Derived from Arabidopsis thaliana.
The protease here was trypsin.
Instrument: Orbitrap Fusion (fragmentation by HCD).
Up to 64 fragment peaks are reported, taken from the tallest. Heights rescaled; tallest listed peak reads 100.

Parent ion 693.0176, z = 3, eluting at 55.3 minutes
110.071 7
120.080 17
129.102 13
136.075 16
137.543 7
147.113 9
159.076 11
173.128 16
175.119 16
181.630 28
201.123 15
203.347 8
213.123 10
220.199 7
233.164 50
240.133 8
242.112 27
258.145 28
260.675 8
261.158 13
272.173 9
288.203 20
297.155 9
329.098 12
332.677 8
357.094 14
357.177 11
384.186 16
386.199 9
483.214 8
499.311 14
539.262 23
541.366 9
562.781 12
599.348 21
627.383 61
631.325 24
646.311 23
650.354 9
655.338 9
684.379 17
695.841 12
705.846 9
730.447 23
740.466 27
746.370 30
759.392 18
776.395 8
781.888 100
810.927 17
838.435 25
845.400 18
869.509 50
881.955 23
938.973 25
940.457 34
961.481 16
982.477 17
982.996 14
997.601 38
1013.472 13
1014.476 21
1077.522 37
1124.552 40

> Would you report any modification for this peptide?
No, nothing to report.

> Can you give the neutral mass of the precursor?
(m/z − 1.00728) × 3 = 2076.031 Da.

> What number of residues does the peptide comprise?
Number of residues: 19.

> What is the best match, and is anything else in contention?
{"LSNSIATEALHGDISQHQR": "very strong, 99%"}

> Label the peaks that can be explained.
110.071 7 H immonium
120.080 17 none
129.102 13 none
136.075 16 none
137.543 7 none
147.113 9 none
159.076 11 none
173.128 16 a(2)
175.119 16 y(1)
181.630 28 none
201.123 15 b(2)
203.347 8 none
213.123 10 none
220.199 7 none
233.164 50 none
240.133 8 none
242.112 27 none
258.145 28 none
260.675 8 none
261.158 13 none
272.173 9 none
288.203 20 none
297.155 9 b(3)-H2O
329.098 12 none
332.677 8 none
357.094 14 none
357.177 11 none
384.186 16 b(4)-H2O
386.199 9 none
483.214 8 none
499.311 14 none
539.262 23 y(9)²⁺
541.366 9 none
562.781 12 none
599.348 21 none
627.383 61 none
631.325 24 y(11)²⁺
646.311 23 b(13)-H2O²⁺
650.354 9 none
655.338 9 y(5)
684.379 17 none
695.841 12 y(12)²⁺
705.846 9 none
730.447 23 none
740.466 27 none
746.370 30 y(13)²⁺
759.392 18 none
776.395 8 none
781.888 100 y(14)²⁺
810.927 17 none
838.435 25 y(15)²⁺
845.400 18 none
869.509 50 none
881.955 23 y(16)²⁺
938.973 25 y(17)²⁺
940.457 34 y(8)
961.481 16 none
982.477 17 y(18)²⁺
982.996 14 none
997.601 38 none
1013.472 13 none
1014.476 21 none
1077.522 37 y(9)
1124.552 40 none

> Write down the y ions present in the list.
y1, y5, y8, y9, y11, y12, y13, y14, y15, y16, y17 and y18.

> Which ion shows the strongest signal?
The m/z 781.888 peak is y(14)²⁺, meaning the last 14 residues (ATEALHGDISQHQR), charge 2+.

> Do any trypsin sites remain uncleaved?
Zero.

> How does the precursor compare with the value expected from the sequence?
That is an error of -1.9 ppm, since the calculated m/z is 693.0189.